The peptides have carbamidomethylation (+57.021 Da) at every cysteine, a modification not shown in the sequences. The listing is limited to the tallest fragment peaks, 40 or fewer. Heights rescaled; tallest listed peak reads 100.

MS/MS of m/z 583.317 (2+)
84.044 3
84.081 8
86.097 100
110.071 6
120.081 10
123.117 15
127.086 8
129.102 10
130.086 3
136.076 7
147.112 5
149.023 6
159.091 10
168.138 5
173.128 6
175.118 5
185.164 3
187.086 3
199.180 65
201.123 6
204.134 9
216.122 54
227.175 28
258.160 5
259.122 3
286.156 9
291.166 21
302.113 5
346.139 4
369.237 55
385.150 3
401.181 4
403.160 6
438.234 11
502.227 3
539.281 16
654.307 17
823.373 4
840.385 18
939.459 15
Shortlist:
1. LIVWDTFSGK (very strong, 99%)
PTMs: none
Elemental formula: C56H84N12O15
Bond coverage: 8 of 9
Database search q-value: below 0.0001
Observed mass: 1164.619 Da
Stretches of unproven order: none
Peak assignments: 86.097: imm. L/I | 199.180: a2 | 227.175: b2 | 291.166: y3 | 840.385: y7 | 654.307: y6 | 539.281: y5 | 939.459: y8 | 438.234: y4 | 159.091: imm. W | 129.102: y1-H2O | 120.081: imm. F | 204.134: y2 | 286.156: int(VW) | 84.081: imm. K-NH3 | 403.160: int(WDT) | 147.112: y1 | 302.113: int(WD) | 258.160: int(VW-CO) | 401.181: int(VWD) | 130.086: y1-NH3 | 385.150: int(WDT-H2O) | 502.227: int(VWDT)

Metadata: organism=Schistosoma mansoni. The sample: material: male head; time: adult, 45 days after mouse infection; sex: male. The digestion used trypsin.